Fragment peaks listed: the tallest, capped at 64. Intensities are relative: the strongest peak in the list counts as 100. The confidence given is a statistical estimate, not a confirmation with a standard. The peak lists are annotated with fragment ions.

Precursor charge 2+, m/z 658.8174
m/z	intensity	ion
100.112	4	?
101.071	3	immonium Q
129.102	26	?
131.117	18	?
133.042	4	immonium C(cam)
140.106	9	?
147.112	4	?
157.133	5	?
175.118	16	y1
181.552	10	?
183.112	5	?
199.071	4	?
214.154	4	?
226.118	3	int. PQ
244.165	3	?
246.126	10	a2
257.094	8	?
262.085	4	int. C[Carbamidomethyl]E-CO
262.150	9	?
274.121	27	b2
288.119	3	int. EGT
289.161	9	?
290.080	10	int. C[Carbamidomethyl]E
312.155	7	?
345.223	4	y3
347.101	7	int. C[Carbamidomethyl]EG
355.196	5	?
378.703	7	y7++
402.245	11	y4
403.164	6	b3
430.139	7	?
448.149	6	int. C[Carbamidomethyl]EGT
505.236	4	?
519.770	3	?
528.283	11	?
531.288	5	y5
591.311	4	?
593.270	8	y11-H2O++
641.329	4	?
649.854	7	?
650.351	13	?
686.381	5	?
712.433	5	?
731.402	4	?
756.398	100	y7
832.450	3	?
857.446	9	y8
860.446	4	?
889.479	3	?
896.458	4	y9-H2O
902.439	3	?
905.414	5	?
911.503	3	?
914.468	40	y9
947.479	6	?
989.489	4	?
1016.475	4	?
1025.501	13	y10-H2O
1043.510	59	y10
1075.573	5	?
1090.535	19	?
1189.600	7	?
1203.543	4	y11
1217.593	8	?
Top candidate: LC[Carbamidomethyl]EGTPQEGGLR (99%)
Chemical formula: C53H89N17O20S
Monoisotopic mass: 1315.6190 Da
Precursor error: +0.9 ppm
Cleavages seen: 9 of 11
From protein: Protein AHNAK2 (AHNAK2, Q8IVF2)
Location: 404-415
Order not shown by the fragments: P6-Q7, G10-L11

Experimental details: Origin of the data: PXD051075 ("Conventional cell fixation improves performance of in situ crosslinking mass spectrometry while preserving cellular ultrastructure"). The study covers Escherichia coli and Homo sapiens. The sample: strain: A549; material: cells; treatment: 4% formaldehyde fixation; dose: 1 mM labeling reagent; time: 30 min labeling; medium: Ham's F-12K with 10% FBS. The digesting enzyme was trypsin. Spectra from Orbitrap Eclipse, fragmentation method HCD.